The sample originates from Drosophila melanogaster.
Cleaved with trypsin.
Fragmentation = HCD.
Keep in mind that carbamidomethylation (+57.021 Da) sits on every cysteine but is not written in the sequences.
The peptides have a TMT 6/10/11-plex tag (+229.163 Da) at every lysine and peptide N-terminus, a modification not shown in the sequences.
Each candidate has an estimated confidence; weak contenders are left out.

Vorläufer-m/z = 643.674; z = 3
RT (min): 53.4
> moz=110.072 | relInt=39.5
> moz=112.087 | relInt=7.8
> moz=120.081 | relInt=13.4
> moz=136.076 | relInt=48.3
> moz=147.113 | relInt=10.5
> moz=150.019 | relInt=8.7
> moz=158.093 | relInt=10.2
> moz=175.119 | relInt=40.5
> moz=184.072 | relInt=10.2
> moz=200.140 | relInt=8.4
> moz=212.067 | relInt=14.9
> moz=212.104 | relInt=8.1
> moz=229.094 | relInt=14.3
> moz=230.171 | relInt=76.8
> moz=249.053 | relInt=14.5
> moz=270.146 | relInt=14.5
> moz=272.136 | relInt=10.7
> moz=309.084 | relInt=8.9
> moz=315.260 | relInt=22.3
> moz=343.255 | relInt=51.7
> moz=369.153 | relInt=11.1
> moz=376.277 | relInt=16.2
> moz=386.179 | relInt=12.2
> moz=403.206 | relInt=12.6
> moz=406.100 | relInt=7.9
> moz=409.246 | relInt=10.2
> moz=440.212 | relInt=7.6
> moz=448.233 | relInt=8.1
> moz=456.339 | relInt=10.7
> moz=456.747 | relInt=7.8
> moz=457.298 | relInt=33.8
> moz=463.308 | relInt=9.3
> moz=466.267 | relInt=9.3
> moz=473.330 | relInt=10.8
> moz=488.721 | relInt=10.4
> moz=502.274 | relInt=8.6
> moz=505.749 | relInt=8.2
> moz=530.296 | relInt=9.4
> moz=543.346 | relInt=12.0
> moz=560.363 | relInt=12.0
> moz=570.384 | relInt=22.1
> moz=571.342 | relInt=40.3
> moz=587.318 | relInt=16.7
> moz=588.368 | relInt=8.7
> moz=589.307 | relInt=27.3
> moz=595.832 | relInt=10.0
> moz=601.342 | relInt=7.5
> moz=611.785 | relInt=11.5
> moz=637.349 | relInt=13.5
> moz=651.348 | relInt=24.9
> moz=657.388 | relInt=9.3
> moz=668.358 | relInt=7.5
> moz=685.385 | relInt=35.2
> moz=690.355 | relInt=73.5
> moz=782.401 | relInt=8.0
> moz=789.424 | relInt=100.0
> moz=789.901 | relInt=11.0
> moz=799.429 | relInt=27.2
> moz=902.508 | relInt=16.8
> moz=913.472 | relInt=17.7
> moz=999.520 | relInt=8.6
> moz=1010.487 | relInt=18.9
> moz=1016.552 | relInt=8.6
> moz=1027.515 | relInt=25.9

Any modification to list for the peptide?
Negative.

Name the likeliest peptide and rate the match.
INNNNNNIVTSVNNR
Estimated confidence: almost certain

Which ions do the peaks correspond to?
112.087 [immonium R-NH3] | 158.093 [y(1)-NH3] | 175.119 [y(1)] | 229.094 [int NN] | 230.171 [intact tag] | 272.136 [y(2)-NH3] | 315.260 [a(1)] | 343.255 [b(1)] | 386.179 [y(3)-NH3] | 403.206 [y(3)] | 457.298 [b(2)] | 502.274 [y(4)] | 543.346 [a(3)] | 571.342 [b(3)] | 589.307 [y(5)] | 657.388 [a(4)] | 668.358 [b(4)-NH3] | 685.385 [b(4)] | 690.355 [y(6)] | 782.401 [b(5)-NH3] | 789.424 [y(7)] | 799.429 [b(5)] | 902.508 [y(8)] | 913.472 [b(6)] | 999.520 [y(9)-NH3] | 1010.487 [b(7)-NH3] | 1016.552 [y(9)] | 1027.515 [b(7)]

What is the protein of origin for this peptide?
Protein strawberry notch (sno, A8JUV0), residues 92 to 106.

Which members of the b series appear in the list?
b1, b2, b3, b4, b5, b6 and b7.

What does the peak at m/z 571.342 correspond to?
That's b(3) at m/z 571.342, in other words the first 3 residues (INN), charge 1+.